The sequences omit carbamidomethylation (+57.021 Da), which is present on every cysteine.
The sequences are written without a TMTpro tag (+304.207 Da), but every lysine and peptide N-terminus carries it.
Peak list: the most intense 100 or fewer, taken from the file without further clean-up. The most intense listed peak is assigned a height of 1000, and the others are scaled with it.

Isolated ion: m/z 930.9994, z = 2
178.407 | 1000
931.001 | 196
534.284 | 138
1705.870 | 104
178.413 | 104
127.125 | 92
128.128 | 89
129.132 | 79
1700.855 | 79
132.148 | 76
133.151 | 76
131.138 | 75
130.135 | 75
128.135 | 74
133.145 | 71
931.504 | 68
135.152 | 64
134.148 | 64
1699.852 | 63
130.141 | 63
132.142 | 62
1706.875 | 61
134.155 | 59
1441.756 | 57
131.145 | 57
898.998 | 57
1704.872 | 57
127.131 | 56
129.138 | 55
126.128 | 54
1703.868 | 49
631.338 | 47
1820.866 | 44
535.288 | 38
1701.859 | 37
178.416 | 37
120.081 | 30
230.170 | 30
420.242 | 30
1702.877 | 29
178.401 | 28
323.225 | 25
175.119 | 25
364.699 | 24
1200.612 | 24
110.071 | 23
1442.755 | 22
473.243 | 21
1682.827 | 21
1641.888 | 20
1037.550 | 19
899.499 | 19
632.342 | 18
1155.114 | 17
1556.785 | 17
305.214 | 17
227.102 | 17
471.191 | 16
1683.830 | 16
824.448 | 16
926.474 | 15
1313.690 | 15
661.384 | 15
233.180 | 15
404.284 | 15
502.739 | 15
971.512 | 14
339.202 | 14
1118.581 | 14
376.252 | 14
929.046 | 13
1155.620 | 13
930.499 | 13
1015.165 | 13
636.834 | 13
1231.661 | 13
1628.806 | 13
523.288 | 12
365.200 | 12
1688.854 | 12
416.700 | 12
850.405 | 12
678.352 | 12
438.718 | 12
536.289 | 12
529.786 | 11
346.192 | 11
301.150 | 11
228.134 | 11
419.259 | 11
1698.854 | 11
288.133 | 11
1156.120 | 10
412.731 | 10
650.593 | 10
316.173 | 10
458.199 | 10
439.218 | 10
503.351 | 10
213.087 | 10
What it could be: {"DQLYFFINNNIR": "highly likely, 90%"}
Modifications: only the fixed ones
Formula: C80[13C]7H130N20[15N]2O23
Precursor mass error: -0.7 ppm
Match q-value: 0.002
Protein: Tetraspanin-5 (TSPAN5, P62079)
Position in protein: 121-132
Species: Homo sapiens
Observed mass: 1859.984 Da
Order taken from the database: N8-I11
Matched peaks: y1+ (175.119); y8+ (1037.550); y9+ (1200.612); y10+ (1313.690); y11+ (1441.756); b1+ (420.242); b3+ (661.384); b4+ (824.448); b5+ (971.512); b6+ (1118.581); b7+ (1231.661); b10-NH3+ (1556.785); precursor++ (931.001); imm(F) (120.081); intact tag (305.214); reporter ion (126.128); reporter ion (127.125); reporter ion (127.131); reporter ion (128.128); reporter ion (128.135); reporter ion (129.132); reporter ion (129.138); reporter ion (130.135); reporter ion (130.141); reporter ion (131.138); reporter ion (131.145); reporter ion (132.142); reporter ion (132.148); reporter ion (133.145); reporter ion (133.151); reporter ion (134.148); reporter ion (134.155); reporter ion (135.152); precursor++ iso1 (931.504); y11+ iso1 (1442.755)

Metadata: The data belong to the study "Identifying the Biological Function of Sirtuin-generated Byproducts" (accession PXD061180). The sample was obtained from Homo sapiens. The sample: strain: HCT116; material: cell lysate; extract: soluble fraction after 48-58 °C heat gradient; multiplexed treatments: water control, O-acetyl-ADP-ribose, ADP-ribose, nicotinamide, NAD, AMP (1 mM each). Protease: trypsin. Instrument and fragmentation method: Orbitrap Fusion Lumos, HCD.